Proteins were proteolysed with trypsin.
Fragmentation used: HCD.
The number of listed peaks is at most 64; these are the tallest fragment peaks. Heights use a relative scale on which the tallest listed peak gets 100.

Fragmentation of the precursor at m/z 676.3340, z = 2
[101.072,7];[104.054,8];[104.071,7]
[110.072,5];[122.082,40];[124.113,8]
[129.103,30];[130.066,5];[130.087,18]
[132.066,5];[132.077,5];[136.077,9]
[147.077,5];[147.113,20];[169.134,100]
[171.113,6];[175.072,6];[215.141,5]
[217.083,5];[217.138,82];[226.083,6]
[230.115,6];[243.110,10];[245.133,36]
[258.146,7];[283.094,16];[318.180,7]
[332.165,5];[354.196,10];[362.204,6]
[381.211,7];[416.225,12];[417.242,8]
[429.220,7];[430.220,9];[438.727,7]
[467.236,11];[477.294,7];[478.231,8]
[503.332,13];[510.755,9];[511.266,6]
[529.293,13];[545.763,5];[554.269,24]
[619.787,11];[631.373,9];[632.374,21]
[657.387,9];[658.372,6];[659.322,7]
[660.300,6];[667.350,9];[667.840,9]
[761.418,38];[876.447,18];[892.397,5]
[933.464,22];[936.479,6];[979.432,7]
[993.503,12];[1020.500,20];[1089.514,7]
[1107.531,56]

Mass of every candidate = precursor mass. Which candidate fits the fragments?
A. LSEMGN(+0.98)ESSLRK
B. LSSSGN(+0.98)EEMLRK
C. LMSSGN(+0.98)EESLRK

The peptide is LMSSGN(+0.98)EESLRK (C).

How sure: high
Fragment assignments: 104.054 is Imm-M, 129.103 is y1-H2O+, 130.087 is y1-NH3+, 147.077 is internal SS-CO, 147.113 is y1+, 175.072 is internal SS, 217.083 is internal ES, 217.138 is a2+, 245.133 is b2+, 332.165 is b3+, 381.211 is y6++, 438.727 is y7++, 467.236 is y8++, 503.332 is y4+, 510.755 is y9++, 554.269 is y10++, 619.787 is y11++, 632.374 is y5+, 761.418 is y6+, 876.447 is y7+, 933.464 is y8+, 1020.500 is y9+, 1089.514 is y10-H2O+, 1107.531 is y10+